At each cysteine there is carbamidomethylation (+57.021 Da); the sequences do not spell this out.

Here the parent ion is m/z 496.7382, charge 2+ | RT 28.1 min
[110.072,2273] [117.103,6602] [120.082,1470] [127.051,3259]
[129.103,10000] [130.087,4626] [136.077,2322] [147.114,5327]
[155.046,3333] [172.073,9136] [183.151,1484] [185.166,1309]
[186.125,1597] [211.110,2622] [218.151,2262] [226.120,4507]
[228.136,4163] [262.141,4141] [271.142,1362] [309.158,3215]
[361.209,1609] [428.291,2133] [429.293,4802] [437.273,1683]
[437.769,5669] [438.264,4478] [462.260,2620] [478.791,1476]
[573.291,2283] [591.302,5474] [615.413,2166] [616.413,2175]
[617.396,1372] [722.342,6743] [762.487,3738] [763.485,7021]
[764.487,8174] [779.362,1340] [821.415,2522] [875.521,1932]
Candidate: GNVMETVDK
Conf.: very high, 99%
Mods: none; Calculated monoisotopic mass: 991.4644 Da; Error: -2.6 ppm; Share of listed intensity explained: 41%; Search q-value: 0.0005; Observed mass: 991.462 Da
Assigned peaks:
[110.072,2273][unassigned] [117.103,6602][unassigned] [120.082,1470][unassigned] [127.051,3259][unassigned]
[129.103,10000][y1-H2O] [130.087,4626][y1-NH3] [136.077,2322][unassigned] [147.114,5327][y1]
[155.046,3333][b2-NH3] [172.073,9136][b2] [183.151,1484][unassigned] [185.166,1309][unassigned]
[186.125,1597][unassigned] [211.110,2622][unassigned] [218.151,2262][unassigned] [226.120,4507][unassigned]
[228.136,4163][unassigned] [262.141,4141][y2] [271.142,1362][b3] [309.158,3215][unassigned]
[361.209,1609][y3] [428.291,2133][unassigned] [429.293,4802][unassigned] [437.273,1683][unassigned]
[437.769,5669][unassigned] [438.264,4478][unassigned] [462.260,2620][y4] [478.791,1476][unassigned]
[573.291,2283][y5-H2O] [591.302,5474][y5] [615.413,2166][unassigned] [616.413,2175][unassigned]
[617.396,1372][unassigned] [722.342,6743][y6] [762.487,3738][unassigned] [763.485,7021][unassigned]
[764.487,8174][unassigned] [779.362,1340][unassigned] [821.415,2522][y7] [875.521,1932][unassigned]

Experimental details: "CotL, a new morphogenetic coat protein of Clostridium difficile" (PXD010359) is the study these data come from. Taxon: Clostridioides difficile 630. Sample details: strain: 630; material: spores; extract: total spore proteins, urea 8 M. Protease for the digest: trypsin. Instrument used: Q Exactive HF. Fragmentation used: HCD.